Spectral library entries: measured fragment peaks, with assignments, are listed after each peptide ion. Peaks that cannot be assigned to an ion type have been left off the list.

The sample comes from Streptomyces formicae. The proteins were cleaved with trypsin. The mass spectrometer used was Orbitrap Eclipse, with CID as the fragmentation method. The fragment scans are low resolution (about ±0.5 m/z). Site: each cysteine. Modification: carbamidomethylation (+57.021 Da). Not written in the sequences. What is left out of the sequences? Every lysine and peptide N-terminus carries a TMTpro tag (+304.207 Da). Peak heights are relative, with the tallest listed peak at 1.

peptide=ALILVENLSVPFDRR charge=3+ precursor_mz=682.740
BEGIN PEAKS
	313.18   0.16 y2-H2O
	331.19   0.54 y2
	345.65   0.11 y5++
	407.76   0.20 b5++
	472.35   0.13 b6++ or b2-NH3
	489.36   0.13 b2
	552.29   0.47 y9++
	585.85   0.26 b8++
	602.45   0.38 b3
	620.41   0.20 b9-H2O++
	672.41   0.13 y5-H2O
	673.29   0.24 y5-NH3
	715.49   0.51 b4
	814.61   0.40 b5
	815.57   0.09 b5 13C
	859.42   0.14 y7-NH3
	876.51   0.09 y7
	936.51   0.19 b14++
	943.56   1.00 b6
	1057.67   0.13 b7
	1338.84   0.24 b10-H2O
	1339.81   0.10 b10-H2O 13C
END PEAKS
Certainty: very high, 99%

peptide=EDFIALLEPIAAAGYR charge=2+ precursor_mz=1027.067
BEGIN PEAKS
	434.25   0.10 b1
	549.28   0.48 b2
	696.32   0.40 b3
	781.37   0.10 a4
	809.43   0.51 b4
	818.47   1.00 y8
	819.48   0.14 y8 13C
	880.49   0.53 b5
	881.40   0.10 b5 13C
	947.49   0.49 y9
	948.47   0.09 y9 13C
	993.57   0.61 b6
	1060.59   0.41 y10
	1061.56   0.12 y10 13C
	1106.62   0.42 b7
	1173.64   0.48 y11
	1174.70   0.09 y11 13C
	1235.69   0.82 b8
	1244.71   0.88 y12
	1245.66   0.19 y12 13C
	1357.78   0.24 y13
	1358.80   0.07 y13 13C
	1504.89   0.90 y14
	1505.84   0.21 y14 13C
	1619.87   0.26 y15
END PEAKS
Certainty: very high, 99%

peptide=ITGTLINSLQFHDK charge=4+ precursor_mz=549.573
BEGIN PEAKS
	431.59   0.08 y8+++
	451.42   0.28 y1
	540.82   0.88 y11+++
	589.87   0.30 y7++
	646.88   1.00 y8++
	659.36   0.09 b4-H2O
	677.45   0.21 b4
	703.43   0.51 y3
	790.57   0.32 b5
	791.52   0.08 b5 13C
END PEAKS
Certainty: very high, 99%